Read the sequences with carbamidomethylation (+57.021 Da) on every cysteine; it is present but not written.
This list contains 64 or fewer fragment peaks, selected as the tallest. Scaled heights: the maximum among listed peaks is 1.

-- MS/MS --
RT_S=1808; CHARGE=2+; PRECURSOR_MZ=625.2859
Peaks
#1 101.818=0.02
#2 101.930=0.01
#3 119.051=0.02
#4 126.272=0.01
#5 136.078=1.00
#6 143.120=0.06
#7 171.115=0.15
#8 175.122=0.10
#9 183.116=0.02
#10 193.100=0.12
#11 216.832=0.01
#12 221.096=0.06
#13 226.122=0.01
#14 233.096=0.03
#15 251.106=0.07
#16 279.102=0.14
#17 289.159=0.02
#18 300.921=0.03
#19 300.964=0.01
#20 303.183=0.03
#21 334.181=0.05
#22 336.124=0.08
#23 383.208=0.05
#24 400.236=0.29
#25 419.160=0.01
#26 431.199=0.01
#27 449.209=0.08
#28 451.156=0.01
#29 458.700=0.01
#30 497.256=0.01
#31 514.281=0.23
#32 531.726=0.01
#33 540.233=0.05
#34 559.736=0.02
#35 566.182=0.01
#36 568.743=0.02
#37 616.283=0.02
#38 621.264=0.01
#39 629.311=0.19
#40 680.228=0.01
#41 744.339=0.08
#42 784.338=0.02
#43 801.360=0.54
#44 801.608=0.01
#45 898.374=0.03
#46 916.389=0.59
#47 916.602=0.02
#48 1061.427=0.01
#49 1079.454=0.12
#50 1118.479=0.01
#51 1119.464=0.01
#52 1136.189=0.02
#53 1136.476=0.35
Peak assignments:
  136.078 Y immonium
  143.120 a2
  171.115 b2
  175.122 y1
  193.100 internal-GY-CO
  221.096 internal-GY
  226.122 internal-PQ
  251.106 internal-YD-CO
  279.102 internal-YD
  303.183 y2
  334.181 b3
  336.124 internal-GYD
  383.208 y3-NH3
  400.236 y3
  431.199 b4-H2O
  449.209 b4
  451.156 internal-YDGD
  458.700 y8(2+)
  497.256 y4-NH3
  514.281 y4
  540.233 y9(2+)
  559.736 y10-H2O(2+)
  568.743 y10(2+)
  616.283 precursor-H2O(2+)
  621.264 b6
  629.311 y5
  744.339 y6
  784.338 y7-NH3
  801.360 y7
  898.374 y8-H2O
  916.389 y8
  1079.454 y9
  1136.476 y10
Peptide call: LGYDGDDNPQR
Conf.: almost certain, 99%
Other possibilities: none
Modifications: none
Monoisotopic mass: 1248.5371 Da
Error: +16.1 ppm
Cleavages seen: 10 of 10
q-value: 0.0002
Species: Brochothrix thermosphacta
Observed mass: 1248.557 Da
Order taken from the database: none

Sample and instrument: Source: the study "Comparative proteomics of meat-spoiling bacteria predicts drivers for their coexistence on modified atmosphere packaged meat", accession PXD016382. Conditions of this sample: material: bacterial cells; medium: meat simulation medium; time: exponential growth phase. The protein sample was treated with trypsin for digestion. Spectra were recorded on Q Exactive HF-X using HCD fragmentation.